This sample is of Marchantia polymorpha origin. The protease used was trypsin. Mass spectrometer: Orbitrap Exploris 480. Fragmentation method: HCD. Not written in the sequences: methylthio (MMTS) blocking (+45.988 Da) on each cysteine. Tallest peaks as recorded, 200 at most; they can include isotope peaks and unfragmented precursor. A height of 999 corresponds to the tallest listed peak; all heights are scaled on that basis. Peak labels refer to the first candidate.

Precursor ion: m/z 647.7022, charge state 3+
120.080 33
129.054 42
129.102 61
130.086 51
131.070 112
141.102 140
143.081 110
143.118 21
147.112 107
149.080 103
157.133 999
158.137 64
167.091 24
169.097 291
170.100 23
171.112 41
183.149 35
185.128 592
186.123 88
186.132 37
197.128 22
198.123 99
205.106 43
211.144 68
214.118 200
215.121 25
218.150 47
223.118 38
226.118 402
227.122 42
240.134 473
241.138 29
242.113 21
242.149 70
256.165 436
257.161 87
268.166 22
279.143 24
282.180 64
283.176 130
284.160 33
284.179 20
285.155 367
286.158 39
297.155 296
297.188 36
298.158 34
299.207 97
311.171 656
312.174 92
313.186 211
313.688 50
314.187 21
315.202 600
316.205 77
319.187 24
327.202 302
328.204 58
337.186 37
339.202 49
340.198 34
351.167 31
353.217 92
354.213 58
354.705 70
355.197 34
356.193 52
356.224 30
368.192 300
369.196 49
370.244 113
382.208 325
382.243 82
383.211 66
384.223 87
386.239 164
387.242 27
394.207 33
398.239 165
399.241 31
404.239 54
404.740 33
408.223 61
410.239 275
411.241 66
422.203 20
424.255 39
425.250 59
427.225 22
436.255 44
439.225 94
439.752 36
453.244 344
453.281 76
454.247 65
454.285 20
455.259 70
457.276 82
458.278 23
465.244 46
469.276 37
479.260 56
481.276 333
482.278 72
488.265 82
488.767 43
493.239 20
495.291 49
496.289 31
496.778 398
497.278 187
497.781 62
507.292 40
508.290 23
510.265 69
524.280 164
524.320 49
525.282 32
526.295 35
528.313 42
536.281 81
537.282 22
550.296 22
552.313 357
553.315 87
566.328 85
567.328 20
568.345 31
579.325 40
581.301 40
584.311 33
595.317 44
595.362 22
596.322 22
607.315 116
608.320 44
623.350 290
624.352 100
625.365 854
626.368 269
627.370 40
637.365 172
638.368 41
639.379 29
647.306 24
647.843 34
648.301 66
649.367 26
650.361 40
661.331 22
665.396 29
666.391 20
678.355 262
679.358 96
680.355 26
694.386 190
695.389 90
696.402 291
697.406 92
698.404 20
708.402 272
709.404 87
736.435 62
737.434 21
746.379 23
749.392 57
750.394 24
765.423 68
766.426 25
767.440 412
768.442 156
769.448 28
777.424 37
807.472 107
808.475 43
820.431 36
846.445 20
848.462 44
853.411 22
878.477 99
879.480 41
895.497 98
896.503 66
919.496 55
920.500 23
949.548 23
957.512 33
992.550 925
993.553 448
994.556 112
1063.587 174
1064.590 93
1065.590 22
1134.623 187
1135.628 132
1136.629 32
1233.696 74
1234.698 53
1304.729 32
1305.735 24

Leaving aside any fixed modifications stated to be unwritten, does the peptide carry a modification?
No reportable modification.

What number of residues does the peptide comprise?
It has 23 residues.

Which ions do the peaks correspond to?
129.102: y1-H2O, 130.086: y1-NH3, 141.102: internal-AP-CO, 143.081: internal-AA, 143.118: internal-AV-CO, 147.112: y1, 157.133: a2, 158.137: a2 13C, 169.097: internal-AP, 170.100: internal-AP 13C, 171.112: internal-AV, 185.128: b2, 186.132: b2 13C, 198.123: internal-PQ-CO, 214.118: internal-AAA, 215.121: internal-AAA 13C, 218.150: y2, 226.118: internal-PQ, 227.122: internal-PQ 13C, 240.134: internal-AAP, 241.138: internal-AAP 13C, 242.149: internal-AAV, 256.165: b3, 297.155: internal-APQ, 298.158: internal-APQ 13C, 299.207: a4, 311.171: internal-AAAP, 312.174: internal-AAAP 13C, 313.186: y7^2, 313.688: y7^2 13C, 314.187: y7^2 13C2, 315.202: y3, 316.205: y3 13C, 327.202: b4, 328.204: b4 13C, 339.202: internal-VAAP, 368.192: internal-AAPQ, 369.196: internal-AAPQ 13C, 370.244: a5, 384.223: y9^2, 386.239: y4, 387.242: y4 13C, 398.239: b5, 399.241: b5 13C, 408.223: internal-PAAAP, 410.239: internal-PAAAV, 411.241: internal-PAAAV 13C, 457.276: y5, 458.278: y5 13C, 465.244: internal-PQAAP, 479.260: internal-PAAAPA, 481.276: internal-PAAAVA, 482.278: internal-PAAAVA 13C, 488.265: y11-NH3^2, 488.767: y11-NH3^2 13C, 495.291: b6, 496.778: y11^2, 497.278: y11^2 13C, 497.781: y11^2 13C2, 528.313: y6, 536.281: internal-PQAAPA, 537.282: internal-PQAAPA 13C, 566.328: b7, 567.328: b7 13C, 625.365: y7, 626.368: y7 13C, 627.370: y7 13C2, 637.365: b8, 638.368: b8 13C, 696.402: y8, 697.406: y8 13C, 698.404: y8 13C2, 708.402: b9, 709.404: b9 13C, 767.440: y9, 768.442: y9 13C, 769.448: y9 13C2, 807.472: b10, 808.475: b10 13C, 878.477: y10-NH3, 879.480: y10-NH3 13C, 895.497: y10, 896.503: y10 13C, 949.548: b12, 992.550: y11, 993.553: y11 13C, 994.556: y11 13C2, 1063.587: y12, 1064.590: y12 13C, 1065.590: y12 13C2, 1134.623: y13, 1135.628: y13 13C, 1136.629: y13 13C2, 1233.696: y14, 1234.698: y14 13C, 1304.729: y15, 1305.735: y15 13C

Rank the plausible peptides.
AIAAAPAAAVAAPQAAPAAAPAK, probability 0.99

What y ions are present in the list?
y1, y2, y3, y4, y5, y6, y7, y8, y9, y10, y11, y12, y13, y14 and y15.

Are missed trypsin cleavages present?
No, none.